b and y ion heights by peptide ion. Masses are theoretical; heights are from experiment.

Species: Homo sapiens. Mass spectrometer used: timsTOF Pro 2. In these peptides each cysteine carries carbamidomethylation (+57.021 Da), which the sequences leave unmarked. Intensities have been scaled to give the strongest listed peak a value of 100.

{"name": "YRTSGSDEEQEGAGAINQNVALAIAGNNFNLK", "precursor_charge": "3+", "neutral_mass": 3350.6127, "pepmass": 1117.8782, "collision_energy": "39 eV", "peak_mz": [320.172, 623.351, 635.351, 652.305, 749.394, 767.332, 769.821, 806.416, 826.363, 877.453, 907.500, 943.018, 990.537, 1004.436, 1035.558, 1053.970, 1061.574, 1089.488, 1100.079, 1146.030, 1153.476, 1174.658, 1181.549, 1238.091, 1245.695, 1273.609, 1282.518, 1458.806, 1538.635], "RelativeIntensity": [62, 51, 85, 23, 42, 53, 59, 52, 24, 100, 16, 52, 37, 75, 46, 58, 16, 41, 43, 60, 84, 41, 62, 38, 37, 26, 38, 31, 34], "assignment": ["b2", "y12^2+", "y5", "b6", "y6", "b7", "b15^2+", "y7", "b16^2+", "y8", "y17^2+", "y18^2+", "y9", "b19^2+", "y21^2+", "b20^2+", "y10", "b21^2+", "y22^2+", "b22^2+", "b10", "y11", "b23^2+", "b24^2+", "y12", "b25^2+", "b11", "y14", "b15"]}

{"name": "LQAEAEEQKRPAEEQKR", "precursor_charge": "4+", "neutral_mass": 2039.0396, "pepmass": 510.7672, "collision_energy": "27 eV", "peak_mz": [303.214, 431.272, 507.278, 571.325, 635.355, 640.833, 689.358, 699.876, 764.397, 799.916, 857.448, 864.437, 899.956], "RelativeIntensity": [34, 22, 79, 39, 26, 49, 13, 100, 32, 41, 28, 24, 51], "assignment": ["y2", "y3", "y8^2+", "y9^2+", "y10^2+", "b11^2+", "y5", "y11^2+", "y12^2+", "y13^2+", "y7", "y14^2+", "y15^2+"]}

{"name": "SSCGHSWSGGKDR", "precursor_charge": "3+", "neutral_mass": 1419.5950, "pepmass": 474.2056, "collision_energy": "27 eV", "peak_mz": [238.135, 266.646, 475.262, 502.188, 515.247, 529.182, 532.284, 543.757, 616.214, 619.316, 623.773, 667.289, 805.395, 892.427], "RelativeIntensity": [46, 66, 45, 38, 26, 25, 44, 41, 53, 50, 38, 54, 100, 43], "assignment": ["y4^2+", "y5^2+", "y4", "b10^2+", "y9^2+", "b5", "y5", "y10^2+", "b6", "y6", "y11^2+", "y12^2+", "y7", "y8"]}

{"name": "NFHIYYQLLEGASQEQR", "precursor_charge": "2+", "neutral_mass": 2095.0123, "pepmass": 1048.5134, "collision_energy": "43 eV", "peak_mz": [399.178, 512.262, 647.311, 675.325, 775.369, 838.388, 904.412, 966.447, 1017.496, 1079.531, 1130.580, 1258.639, 1421.702, 1697.849], "RelativeIntensity": [34, 100, 15, 55, 46, 41, 34, 31, 25, 34, 13, 29, 31, 25], "assignment": ["b3", "b4", "y5", "b5", "y7", "b6", "y8", "b7", "y9", "b8", "y10", "y11", "y12", "y14"]}